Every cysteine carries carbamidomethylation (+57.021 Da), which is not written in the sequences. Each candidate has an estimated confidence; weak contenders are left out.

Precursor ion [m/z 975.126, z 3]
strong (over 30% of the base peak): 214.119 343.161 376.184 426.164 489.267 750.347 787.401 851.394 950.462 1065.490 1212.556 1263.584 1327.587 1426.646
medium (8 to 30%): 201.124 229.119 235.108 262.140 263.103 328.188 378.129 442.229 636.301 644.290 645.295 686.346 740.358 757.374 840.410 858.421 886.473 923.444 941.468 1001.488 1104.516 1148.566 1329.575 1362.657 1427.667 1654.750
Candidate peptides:
1. NVEVSDLTTYFDLVDFDVTNM[+15.9949]LNDK	secure
Mods: oxidation on M21
Theoretical neutral mass: 2922.3481 Da
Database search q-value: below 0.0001
Protein match: Larval serum protein 1 beta chain (Lsp1beta, P11996)
Protein positions: 520-544
Protein's organism: Drosophila melanogaster
Labelled peaks:
b3+: 343.161
y11+: 1327.587
b2+: 214.119
y7+: 851.394
y11-CH4SO+: 1263.584
y9+: 1065.490
y3+: 376.184
y6+: 750.347
y10+: 1212.556
y8+: 950.462
y12+: 1426.646
y4+: 489.267
int(YFD): 426.164
b4+: 442.229
int(FD): 263.103
b7+: 757.374
y9-CH4SO+: 1001.488
y10-CH4SO+: 1148.566
y2+: 262.140
int(VE): 229.119
int(VT): 201.124
y12-CH4SO+: 1362.657
b9-H2O+: 941.468
b10-H2O+: 1104.516
int(VEV): 328.188
y5+: 636.301
b8+: 858.421
y6-CH4SO+: 686.346
b8-H2O+: 840.410
b6+: 644.290
y14+: 1654.750
int(FD-CO): 235.108
int(DFD): 378.129

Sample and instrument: Organism of origin: Drosophila melanogaster. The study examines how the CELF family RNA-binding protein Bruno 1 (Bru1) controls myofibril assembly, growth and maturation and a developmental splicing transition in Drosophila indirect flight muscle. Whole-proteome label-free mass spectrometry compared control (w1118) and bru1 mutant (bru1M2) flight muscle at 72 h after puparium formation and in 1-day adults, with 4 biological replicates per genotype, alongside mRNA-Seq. The sample: material: flight muscle. Proteins were proteolysed with trypsin. Instrument: Q Exactive HF (fragmentation by HCD).